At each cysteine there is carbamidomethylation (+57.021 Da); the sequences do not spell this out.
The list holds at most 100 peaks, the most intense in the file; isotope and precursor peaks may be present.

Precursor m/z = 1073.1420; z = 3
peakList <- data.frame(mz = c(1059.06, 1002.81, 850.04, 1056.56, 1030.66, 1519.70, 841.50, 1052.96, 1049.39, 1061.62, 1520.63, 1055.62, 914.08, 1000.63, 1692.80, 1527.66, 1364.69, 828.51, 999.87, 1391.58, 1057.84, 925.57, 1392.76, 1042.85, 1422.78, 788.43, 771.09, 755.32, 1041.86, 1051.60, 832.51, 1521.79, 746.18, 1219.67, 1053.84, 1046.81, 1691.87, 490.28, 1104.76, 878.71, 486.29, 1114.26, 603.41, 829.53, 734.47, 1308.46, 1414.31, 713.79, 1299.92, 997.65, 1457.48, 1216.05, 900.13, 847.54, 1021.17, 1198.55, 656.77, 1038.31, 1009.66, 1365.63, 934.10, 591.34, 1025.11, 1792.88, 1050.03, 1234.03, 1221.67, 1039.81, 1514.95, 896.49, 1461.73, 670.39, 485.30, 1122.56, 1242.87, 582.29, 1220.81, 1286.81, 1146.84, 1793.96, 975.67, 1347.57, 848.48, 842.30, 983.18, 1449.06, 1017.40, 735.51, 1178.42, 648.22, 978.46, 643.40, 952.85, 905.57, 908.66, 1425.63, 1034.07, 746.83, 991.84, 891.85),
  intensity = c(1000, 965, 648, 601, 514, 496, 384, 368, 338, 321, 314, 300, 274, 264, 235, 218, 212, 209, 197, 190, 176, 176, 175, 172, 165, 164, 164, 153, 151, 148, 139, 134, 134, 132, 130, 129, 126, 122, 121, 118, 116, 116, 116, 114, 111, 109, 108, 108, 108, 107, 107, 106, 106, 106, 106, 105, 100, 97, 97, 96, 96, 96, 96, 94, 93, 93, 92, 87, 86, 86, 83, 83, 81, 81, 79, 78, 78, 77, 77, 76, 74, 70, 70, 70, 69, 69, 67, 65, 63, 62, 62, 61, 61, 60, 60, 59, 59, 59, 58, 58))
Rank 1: [Carbamyl]-SRCGGVQHTGDNLTGDGAGDDEQIMIDLDK
Confidence in the match: medium, 75%
Other candidates: something else, very low, 25%
Measured neutral mass: 3216.404 Da
Fragment ions: 490.28 is y4 | 603.41 is y5 | 734.47 is y6 | 847.54 is y7 | 975.67 is y8 | 1104.76 is y9 | 1219.67 is y10 | 1391.58 is y12 | 1519.70 is y14 | 1691.87 is y16 | 1792.88 is y17 | 1146.84 is y22++ | 788.43 is b7 | 925.57 is b8 | 1198.55 is b11 | 656.77 is b12++ | 1425.63 is b13 | 850.04 is b16++ | 878.71 is b17++ | 914.08 is b18++ | 999.87 is b20++ | 1057.84 is b21++ | 1242.87 is b24++ | 1308.46 is b25++ | 1364.69 is b26++ | 1059.06 is y20-H2O++ | 486.29 is b4-H2O | 643.40 is b6-NH3 | 735.51 is y6 M+1 | 848.48 is y7 M+1 | 1220.81 is y10 M+1 | 1392.76 is y12 M+1 | 1520.63 is y14 M+1 | 1793.96 is y17 M+1

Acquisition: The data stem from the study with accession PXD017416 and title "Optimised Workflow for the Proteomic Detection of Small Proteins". Sample: Bacillus subtilis subsp. subtilis str. 168. Conditions of this sample: strain: 168 trp+; material: cells; extract: Lys-C digest; method: LTQ Orbitrap Elite, CID. The peptide ions were fragmented by CID. Fragments were measured at unit resolution, so match them within 0.5 m/z.